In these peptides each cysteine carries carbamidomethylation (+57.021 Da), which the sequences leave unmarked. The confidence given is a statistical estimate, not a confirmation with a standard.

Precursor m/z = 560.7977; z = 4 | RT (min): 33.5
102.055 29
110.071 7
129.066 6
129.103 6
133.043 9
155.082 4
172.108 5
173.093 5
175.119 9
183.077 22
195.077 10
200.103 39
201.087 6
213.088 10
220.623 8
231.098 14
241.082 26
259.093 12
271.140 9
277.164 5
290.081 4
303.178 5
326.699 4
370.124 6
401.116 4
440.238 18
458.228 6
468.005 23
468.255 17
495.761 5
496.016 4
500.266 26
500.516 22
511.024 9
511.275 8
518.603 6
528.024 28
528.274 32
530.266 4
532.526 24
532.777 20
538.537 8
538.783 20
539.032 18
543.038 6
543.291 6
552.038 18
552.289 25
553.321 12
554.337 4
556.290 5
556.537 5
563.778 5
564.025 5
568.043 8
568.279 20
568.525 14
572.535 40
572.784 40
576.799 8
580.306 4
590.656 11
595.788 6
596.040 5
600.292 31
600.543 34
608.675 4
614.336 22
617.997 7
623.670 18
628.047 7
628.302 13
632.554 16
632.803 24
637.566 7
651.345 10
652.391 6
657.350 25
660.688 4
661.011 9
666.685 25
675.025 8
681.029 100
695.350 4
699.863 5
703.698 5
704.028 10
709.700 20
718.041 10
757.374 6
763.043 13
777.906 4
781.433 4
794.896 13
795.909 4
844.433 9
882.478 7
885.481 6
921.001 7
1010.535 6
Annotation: imm E = 102.055, imm H = 110.071, a2 = 172.108, y1 = 175.119, b2-NH3 = 183.077, b2 = 200.103, y3²⁺ = 220.623, b3 = 271.140, y4²⁺ = 277.164, y2 = 303.178, y5²⁺ = 326.699, y3 = 440.238, y8-H2O²⁺ = 468.255, y19⁴⁺ = 511.024, y19⁴⁺ isotope = 511.275, b16³⁺ = 530.266, b11-NH3²⁺ = 538.783, y20⁴⁺ = 543.038, y20⁴⁺ isotope = 543.291, y4 = 553.321, p-H2O⁴⁺ = 556.290, p-NH3⁴⁺ = 556.537, y16³⁺ = 590.656, y17³⁺ = 614.336, y12²⁺ = 651.345, y5 = 652.391, y18³⁺ = 657.350, y19³⁺ = 681.029, y13²⁺ = 699.863, y6 = 781.433, b16²⁺ = 794.896, b17²⁺ = 844.433, y7 = 882.478, y16²⁺ = 885.481, y17²⁺ = 921.001, y9 = 1010.535
Candidate: AQAEASKRPPGHGATEVLHQR
Conf.: 0.99
Also possible: nothing close
Precursor error: +2.1 ppm; Matched intensity: 37%; Bond coverage: 15 of 20; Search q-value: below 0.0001; Observed mass: 2239.162 Da

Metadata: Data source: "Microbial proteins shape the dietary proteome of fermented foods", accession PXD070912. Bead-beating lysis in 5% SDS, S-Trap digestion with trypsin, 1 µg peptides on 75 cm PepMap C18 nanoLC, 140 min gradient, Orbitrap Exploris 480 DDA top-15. Sample conditions: material: tempeh; extract: SDS lysate, S-Trap tryptic peptides. Proteins were proteolysed with trypsin. Data were collected with HCD fragmentation on Orbitrap Exploris 480.